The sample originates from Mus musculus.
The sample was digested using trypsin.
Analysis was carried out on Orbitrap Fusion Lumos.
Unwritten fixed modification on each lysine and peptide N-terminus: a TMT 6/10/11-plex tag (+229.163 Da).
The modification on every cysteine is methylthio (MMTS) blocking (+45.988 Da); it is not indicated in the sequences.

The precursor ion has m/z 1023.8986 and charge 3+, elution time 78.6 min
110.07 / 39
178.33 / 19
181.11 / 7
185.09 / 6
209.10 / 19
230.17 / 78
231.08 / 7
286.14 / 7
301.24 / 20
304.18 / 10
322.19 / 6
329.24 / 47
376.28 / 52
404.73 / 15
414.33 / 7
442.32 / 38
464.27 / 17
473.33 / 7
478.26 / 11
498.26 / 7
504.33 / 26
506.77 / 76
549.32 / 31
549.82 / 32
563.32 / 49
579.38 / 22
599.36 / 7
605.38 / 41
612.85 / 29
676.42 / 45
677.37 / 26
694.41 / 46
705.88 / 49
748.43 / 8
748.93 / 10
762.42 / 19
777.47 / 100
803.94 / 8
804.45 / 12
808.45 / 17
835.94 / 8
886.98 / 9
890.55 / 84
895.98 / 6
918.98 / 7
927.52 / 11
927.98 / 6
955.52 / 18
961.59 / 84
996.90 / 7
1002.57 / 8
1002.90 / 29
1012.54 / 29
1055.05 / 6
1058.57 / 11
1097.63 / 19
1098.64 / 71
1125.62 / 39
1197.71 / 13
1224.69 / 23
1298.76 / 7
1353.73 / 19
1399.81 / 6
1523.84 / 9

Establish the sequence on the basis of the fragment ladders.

Precursor (3+) at m/z 1023.8986: neutral mass 3068.674 Da.

In the y series, reading runs from the C-terminus and begins at water plus a proton (19.018):
y1 376.28: +357.26 = K(+229.16)
y2 504.33: +128.05 = Q
y3 605.38: +101.05 = T
y4 676.42: +71.04 = A
y5 777.47: +101.05 = T
y6 890.55: +113.08 = L/I
y7 961.59: +71.04 = A
y8 1098.64: +137.05 = H
y9 1197.71: +99.07 = V
y10 1298.76: +101.05 = T
y11 1399.81: +101.05 = T
Beyond the last y ion, up to the whole peptide (MH+): 1669.87 = unidentified residues

For the b series, read from the N-terminus and start from a proton (1.007):
b1 329.24: +328.23 = V with the terminal +229.16
b2 442.32: +113.08 = L/I
b3 579.38: +137.06 = H
b4 694.41: +115.03 = D
b5 808.45: +114.04 = N
b6 955.52: +147.07 = F
b7 1012.54: +57.02 = G
b8 1125.62: +113.08 = L/I
b9 1224.69: +99.07 = V
b10 1353.73: +129.04 = E
b12 1523.84: +170.11 = maybe A + V, or G + L/I; order not shown

b 1523.84 plus y 1399.81 differs from the neutral mass plus two protons by 147.04 = M(+15.99)

Partial sequence: VLHDNFGLVE[170.11]M(+15.99)TTVHALTATQK. Leu and Ile weigh the same, so both are written L.

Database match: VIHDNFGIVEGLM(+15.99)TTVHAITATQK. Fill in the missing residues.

Gap 170.11 -> GL (170.106)
Calculated mass 3068.673 Da; observed 3068.674 Da.

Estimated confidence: 0.99
Fragment annotation: {"777.47": "y5", "961.59": "y7", "890.55": "y6", "230.17": "cleaved tag", "506.77": "b7 2+", "1098.64": "y8", "376.28": "y1", "563.32": "b8 2+", "705.88": "b11 2+", "329.24": "b1", "694.41": "b4", "676.42": "y4", "605.38": "y3", "1125.62": "b8", "110.07": "immonium H", "442.32": "b2", "549.82": "y8 2+", "1012.54": "b7", "612.85": "b9 2+", "677.37": "b10 2+", "504.33": "y2", "1224.69": "b9", "579.38": "b3", "301.24": "a1", "1353.73": "b10", "762.42": "b12 2+", "1097.63": "a8", "209.10": "internal-HA", "955.52": "b6", "808.45": "b5", "404.73": "b5 2+", "1197.71": "y9", "478.26": "b6 2+", "927.52": "a6", "1523.84": "b12", "835.94": "b13 2+", "1002.57": "p-CH4SO 3+", "1298.76": "y10", "181.11": "internal-HA-CO", "599.36": "y9 2+", "498.26": "b7-NH3 2+", "414.33": "a2", "286.14": "internal-VEG", "1399.81": "y11", "1055.05": "b17 2+", "927.98": "b15-H2O 2+", "322.19": "internal-HAI"}